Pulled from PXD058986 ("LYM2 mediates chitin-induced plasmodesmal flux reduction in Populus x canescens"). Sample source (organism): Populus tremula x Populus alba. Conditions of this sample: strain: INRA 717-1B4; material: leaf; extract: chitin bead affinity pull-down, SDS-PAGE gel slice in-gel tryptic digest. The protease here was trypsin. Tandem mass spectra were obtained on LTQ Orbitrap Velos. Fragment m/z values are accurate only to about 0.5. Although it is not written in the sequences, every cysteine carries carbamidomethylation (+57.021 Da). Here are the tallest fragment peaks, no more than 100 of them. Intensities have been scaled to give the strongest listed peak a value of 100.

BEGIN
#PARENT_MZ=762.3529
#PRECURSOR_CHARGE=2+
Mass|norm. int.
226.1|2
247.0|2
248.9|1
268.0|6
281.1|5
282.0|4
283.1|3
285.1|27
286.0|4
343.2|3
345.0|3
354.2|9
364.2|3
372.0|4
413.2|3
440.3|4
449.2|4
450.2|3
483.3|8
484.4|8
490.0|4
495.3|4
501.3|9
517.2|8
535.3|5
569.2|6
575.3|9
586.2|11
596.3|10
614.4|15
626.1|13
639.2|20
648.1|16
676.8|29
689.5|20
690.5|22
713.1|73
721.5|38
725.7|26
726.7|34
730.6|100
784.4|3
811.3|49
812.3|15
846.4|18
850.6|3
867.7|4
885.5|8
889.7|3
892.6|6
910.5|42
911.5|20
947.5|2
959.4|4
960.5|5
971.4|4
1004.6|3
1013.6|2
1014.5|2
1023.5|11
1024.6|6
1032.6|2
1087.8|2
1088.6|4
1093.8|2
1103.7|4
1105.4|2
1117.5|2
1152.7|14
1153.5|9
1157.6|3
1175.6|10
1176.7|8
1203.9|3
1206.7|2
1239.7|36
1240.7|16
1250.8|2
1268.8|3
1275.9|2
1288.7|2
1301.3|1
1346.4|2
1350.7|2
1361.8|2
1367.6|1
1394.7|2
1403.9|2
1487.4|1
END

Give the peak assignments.
639.2 [y5] | 811.3 [y7 +GD] | 910.5 [y8 +V] | 1023.5 [y9 +I] | 1152.7 [y10 +E] | 1239.7 [y11 +S] | 285.1 [b2 +FH] | 372.0 [b3 +S] | 501.3 [b4 +E] | 614.4 [b5 +I] | 713.1 [b6 +V] | 885.5 [b8 +GD] | 626.1 [b11++ +M(ox)AM(ox)] | 354.2 [b3-H2O] | 483.3 [b4-H2O] | 596.3 [b5-H2O] | 586.2 [a5] | 812.3 [y7 iso1] | 911.5 [y8 iso1] | 1024.6 [y9 iso1] | 1153.5 [y10 iso1] | 1240.7 [y11 iso1]

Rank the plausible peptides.
1. FHSEIVGDM(ox)AM(ox)VR [secure, 99%]